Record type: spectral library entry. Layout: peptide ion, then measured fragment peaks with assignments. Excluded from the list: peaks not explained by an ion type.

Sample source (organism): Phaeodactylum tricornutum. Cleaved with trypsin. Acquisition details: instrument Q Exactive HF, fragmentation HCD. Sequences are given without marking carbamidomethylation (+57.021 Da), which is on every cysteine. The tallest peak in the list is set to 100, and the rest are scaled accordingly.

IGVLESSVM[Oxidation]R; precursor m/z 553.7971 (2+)
102.0553/3 (immonium E)
112.0873/3 (immonium R-NH3)
143.1178/9 (a2)
158.0931/2 (y1-NH3)
171.1126/58 (b2)
175.1187/27 (y1)
242.1850/7 (a3)
258.1534/3 (y2-CH4SO)
270.1809/52 (b3)
305.1269/2 (y2-NH3)
322.1541/4 (y2)
399.2242/3 (internal GVLE)
421.2234/2 (y3)
444.2553/15 (y4-CH4SO)
508.2526/10 (y4)
531.2886/76 (y5-CH4SO)
595.2870/50 (y5)
660.3305/89 (y6-CH4SO)
706.3146/3 (y6-H2O)
724.3296/41 (y6)
773.4142/100 (y7-CH4SO)
837.4100/36 (y7)
872.4822/14 (y8-CH4SO)
929.5060/60 (y9-CH4SO)
936.4695/3 (y8)
993.4949/16 (y9)
P(correct): 0.99